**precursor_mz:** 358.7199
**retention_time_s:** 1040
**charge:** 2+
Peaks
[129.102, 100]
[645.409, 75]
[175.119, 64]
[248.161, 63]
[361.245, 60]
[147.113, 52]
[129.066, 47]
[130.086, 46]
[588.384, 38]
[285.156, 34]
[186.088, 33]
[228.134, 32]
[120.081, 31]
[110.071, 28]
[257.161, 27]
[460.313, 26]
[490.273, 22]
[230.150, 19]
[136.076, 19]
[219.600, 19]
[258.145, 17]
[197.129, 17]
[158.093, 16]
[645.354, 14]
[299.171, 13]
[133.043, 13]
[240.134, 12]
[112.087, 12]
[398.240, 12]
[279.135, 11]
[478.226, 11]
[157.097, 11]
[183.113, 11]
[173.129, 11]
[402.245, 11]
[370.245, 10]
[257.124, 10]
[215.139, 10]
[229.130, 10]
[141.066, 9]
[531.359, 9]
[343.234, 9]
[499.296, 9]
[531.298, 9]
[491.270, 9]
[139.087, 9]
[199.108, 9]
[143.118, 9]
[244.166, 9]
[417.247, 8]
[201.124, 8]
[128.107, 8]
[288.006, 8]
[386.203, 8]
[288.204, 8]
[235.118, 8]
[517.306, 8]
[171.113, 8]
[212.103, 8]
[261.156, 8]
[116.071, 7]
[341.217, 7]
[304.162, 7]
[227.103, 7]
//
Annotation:
  147.113 y1 +K
  248.161 y2 +T
  361.245 y3 +L
  460.313 y4 +V
  129.066 b2 +AG
  186.088 b3 +G
  257.124 b4 +A
  129.102 y1-H2O
  130.086 y1-NH3
  230.150 y2-H2O
  343.234 y3-H2O
  158.093 a3
  229.130 a4
  228.134 int GAV
  285.156 int GGAV
  341.217 int GAVL
Candidate peptides:
- AGGAVLTK: very strong
Chemical formula: C31H57N9O10
Monoisotopic mass: 715.4228 Da
Precursor error: +3.4 ppm
Matched intensity: 44%
Source protein: All-trans-retinol 13,14-reductase (RETSAT, Q6NUM9)
Residues the ladder does not order: A1-G2

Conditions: The sample under study is from Homo sapiens. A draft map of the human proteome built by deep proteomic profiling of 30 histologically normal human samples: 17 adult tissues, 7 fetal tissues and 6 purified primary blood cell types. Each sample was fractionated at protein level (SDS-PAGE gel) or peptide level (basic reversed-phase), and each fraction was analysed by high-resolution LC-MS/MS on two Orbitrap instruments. Sample details: clinical group: histologically normal; time: adult; material: colon; extract: SDS-PAGE gel protein fractionation; method: gel fractionation, LTQ Orbitrap Elite; fraction: 13. The proteins were cleaved with trypsin. Fragmentation | HCD.